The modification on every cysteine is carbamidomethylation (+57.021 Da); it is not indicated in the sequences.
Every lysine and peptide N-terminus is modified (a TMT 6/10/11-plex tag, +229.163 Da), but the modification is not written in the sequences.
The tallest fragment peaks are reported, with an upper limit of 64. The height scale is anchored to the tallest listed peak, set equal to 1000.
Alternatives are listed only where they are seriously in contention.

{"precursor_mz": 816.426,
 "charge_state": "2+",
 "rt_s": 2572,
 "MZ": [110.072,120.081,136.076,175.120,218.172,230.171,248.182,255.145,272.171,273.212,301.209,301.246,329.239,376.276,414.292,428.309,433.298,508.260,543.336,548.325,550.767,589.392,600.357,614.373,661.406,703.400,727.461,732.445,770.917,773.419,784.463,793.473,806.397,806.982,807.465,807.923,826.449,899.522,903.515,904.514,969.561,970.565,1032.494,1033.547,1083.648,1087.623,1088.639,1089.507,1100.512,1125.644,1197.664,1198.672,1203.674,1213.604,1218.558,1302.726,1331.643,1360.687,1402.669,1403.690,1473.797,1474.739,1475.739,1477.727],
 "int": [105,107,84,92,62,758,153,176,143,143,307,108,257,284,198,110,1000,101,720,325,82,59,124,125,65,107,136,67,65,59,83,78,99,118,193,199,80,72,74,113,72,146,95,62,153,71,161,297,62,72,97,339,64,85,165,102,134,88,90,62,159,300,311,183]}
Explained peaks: 175.12 y_1 +R, 272.17 y_2 +P, 806.40 y_6, 1032.49 y_8 +PE, 1089.51 y_9 +G, 1218.56 y_10 +E, 1331.64 y_11 +L, 301.21 b_1 +A, 414.29 b_2 +L, 543.34 b_3 +E, 600.36 b_4 +G, 826.45 b_6 +PE, 1100.51 b_8 +NC, 1213.60 b_9 +L, 1360.69 b_10 +F, 255.15 y_2-NH3, 273.21 a_1, 807.92 p-NH3++, 120.08 imm. F, 230.17 cleaved tag
Candidate peptides:
1) ALEGPENCLFPR (99%)
PTMs: only the fixed ones | Molecular formula: C69[13C]4H115N18[15N]O21S | Calculated mass: 1630.8340 Da | From protein: Neurobeachin (Nbea, A0A8I6AP41) | Neutral mass: 1630.837 Da | Order not fixed by the main ion series: P5-E6, N7-C8

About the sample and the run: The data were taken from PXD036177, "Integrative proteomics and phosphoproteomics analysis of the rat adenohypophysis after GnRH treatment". Source organism: Rattus norvegicus. Sample details: material: adenohypophysis; multiplexed conditions: negative control and GnRH (gonadorelin) treated. The protease here was trypsin. Which instrument and fragmentation? Q Exactive HF and HCD.